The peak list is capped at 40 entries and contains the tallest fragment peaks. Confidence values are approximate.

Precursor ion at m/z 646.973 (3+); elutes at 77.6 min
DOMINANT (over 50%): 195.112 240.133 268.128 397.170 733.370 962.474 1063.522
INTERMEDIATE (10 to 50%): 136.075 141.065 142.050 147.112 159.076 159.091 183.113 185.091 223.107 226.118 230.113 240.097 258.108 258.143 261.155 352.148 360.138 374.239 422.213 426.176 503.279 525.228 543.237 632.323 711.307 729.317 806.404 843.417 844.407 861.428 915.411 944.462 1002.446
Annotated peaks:
147.112	y1 +K
261.155	y2 +N
374.239	y3 +L
503.279	y4 +E
632.323	y5 +E
733.370	y6 +T
861.428	y7 +Q
962.474	y8 +T
1063.522	y9 +T
543.237	b4
729.317	b5 +W
843.417	y7-H2O
844.407	y7-NH3
422.213	y7-H2O²⁺
944.462	y8-H2O
268.128	b2-H2O
397.170	b3-H2O
525.228	b4-H2O
711.307	b5-H2O
159.076	a1
258.143	a2
230.113	int(TQ)
240.097	int(EQ-H2O)
258.108	int(EQ)
360.138	int(TEE)
159.091	imm W
Shortlist:
1. E(+57.02)VEQWFTTQTEELNK, uncertain
2. (+57.02)-EVEQWFTTQTEELNK, outside chance

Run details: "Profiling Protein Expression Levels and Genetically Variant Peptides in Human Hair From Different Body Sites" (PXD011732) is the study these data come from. This sample is of Homo sapiens origin. The peptides result from digestion with trypsin. Spectra were recorded on Q Exactive using HCD fragmentation.